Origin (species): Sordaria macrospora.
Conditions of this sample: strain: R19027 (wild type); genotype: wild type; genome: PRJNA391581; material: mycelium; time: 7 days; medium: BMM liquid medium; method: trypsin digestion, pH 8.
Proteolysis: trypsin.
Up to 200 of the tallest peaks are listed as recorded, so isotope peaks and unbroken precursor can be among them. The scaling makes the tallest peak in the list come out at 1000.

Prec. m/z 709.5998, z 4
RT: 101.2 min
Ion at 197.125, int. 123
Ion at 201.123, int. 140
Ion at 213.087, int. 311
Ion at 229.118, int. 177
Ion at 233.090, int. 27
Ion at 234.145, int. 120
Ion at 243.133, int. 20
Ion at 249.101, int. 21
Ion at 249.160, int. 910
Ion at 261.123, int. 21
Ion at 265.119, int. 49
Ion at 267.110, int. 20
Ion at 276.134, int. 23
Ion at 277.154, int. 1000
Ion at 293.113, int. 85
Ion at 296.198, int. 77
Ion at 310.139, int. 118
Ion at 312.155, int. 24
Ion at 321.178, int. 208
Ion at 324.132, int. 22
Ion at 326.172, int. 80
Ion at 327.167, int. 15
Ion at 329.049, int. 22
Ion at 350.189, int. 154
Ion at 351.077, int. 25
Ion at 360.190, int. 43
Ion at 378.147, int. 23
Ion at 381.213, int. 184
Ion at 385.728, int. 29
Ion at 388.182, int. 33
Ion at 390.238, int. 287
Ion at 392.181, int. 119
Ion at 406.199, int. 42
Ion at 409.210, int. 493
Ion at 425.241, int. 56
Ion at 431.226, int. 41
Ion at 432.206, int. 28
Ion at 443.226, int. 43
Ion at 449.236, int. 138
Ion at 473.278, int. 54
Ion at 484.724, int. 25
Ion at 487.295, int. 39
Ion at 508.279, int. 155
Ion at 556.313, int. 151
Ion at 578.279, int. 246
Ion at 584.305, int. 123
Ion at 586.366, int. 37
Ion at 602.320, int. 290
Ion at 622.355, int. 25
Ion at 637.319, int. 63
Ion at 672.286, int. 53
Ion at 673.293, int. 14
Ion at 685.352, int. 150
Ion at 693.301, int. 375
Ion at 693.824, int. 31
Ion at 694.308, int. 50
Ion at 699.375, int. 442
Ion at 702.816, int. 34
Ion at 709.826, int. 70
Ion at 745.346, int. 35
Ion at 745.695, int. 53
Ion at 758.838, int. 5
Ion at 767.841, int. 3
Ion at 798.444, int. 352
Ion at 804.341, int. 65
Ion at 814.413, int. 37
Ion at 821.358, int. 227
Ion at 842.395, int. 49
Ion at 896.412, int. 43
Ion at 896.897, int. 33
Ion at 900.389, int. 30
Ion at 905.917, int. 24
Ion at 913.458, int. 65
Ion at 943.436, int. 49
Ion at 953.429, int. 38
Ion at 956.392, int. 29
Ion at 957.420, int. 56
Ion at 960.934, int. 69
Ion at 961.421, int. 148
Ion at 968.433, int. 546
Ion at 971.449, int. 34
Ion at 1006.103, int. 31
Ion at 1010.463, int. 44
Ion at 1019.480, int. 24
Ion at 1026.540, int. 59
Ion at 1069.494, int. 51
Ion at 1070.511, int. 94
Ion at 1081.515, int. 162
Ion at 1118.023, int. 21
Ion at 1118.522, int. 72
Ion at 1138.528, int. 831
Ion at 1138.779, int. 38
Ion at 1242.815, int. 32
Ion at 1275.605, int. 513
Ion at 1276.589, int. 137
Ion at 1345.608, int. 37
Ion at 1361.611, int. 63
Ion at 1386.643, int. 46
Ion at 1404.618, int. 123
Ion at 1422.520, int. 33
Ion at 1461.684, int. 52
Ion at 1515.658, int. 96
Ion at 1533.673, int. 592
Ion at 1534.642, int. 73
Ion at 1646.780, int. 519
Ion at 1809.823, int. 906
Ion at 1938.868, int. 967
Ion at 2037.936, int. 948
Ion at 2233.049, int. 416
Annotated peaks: y2 +SK 234.15 | y3 +S 321.18 | y4 +Q 449.24 | y5 +E 578.28 | y6 +D 693.30 | y7 +Q 821.36 | y8 +F 968.43 | y8(2+) 484.72 | y9 +L 1081.52 | y10 +G 1138.53 | y11 +H 1275.61 | y12 +E 1404.62 | y12(2+) 702.82 | y13 +E 1533.67 | y14 +I 1646.78 | y15 +Y 1809.82 | y16 +E 1938.87 | y17 +V 2037.94 | y17(2+) 1019.48 | y19(3+) +PV 745.35 | b2 +YL 277.15 | b3 +I 390.24 | b4 +P 487.30 | b5 +D 602.32 | b6 +P 699.38 | b7 +V 798.44 | b9 +VE 1026.54 | y4-H2O 431.23 | y4-NH3 432.21 | y7-NH3 804.34 | y12-H2O 1386.64 | y12-H2O(2+) 693.82 | y13-H2O 1515.66 | y13-NH3(2+) 758.84 | y15-H2O(2+) 896.41 | y15-NH3(2+) 896.90 | y16-H2O(2+) 960.93 | y16-NH3(2+) 961.42 | y17-H2O(2+) 1010.46 | b5-H2O 584.31 | a2 249.16 | int(VE-CO) 201.12 | int(PD) 213.09 | int(VE) 229.12 | int(IE) 243.13 | int(EY-CO) 265.12 | int(EH) 267.11 | int(FQ) 276.13 | int(EY) 293.11 | int(PVV) 296.20 | int(PDP) 310.14 | int(DPV) 312.16 | int(EHG) 324.13 | int(IPD) 326.17 | int(VEY) 392.18 | int(EYI) 406.20 | int(PDPV) 409.21 | int(PVVE) 425.24 | int(PDPVV) 508.28 | int(PDPVVE) 637.32 | y6 iso1 694.31
What it could be:
#1 YLIPDPVVEYIEEHGLFQDEQSSK, 99%
PTMs: none; Formula: C129H191N29O43; Precursor error: +1.8 ppm; Matched intensity: 82%; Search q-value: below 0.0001; Taxon: Sordaria macrospora; Observed mass: 2834.370 Da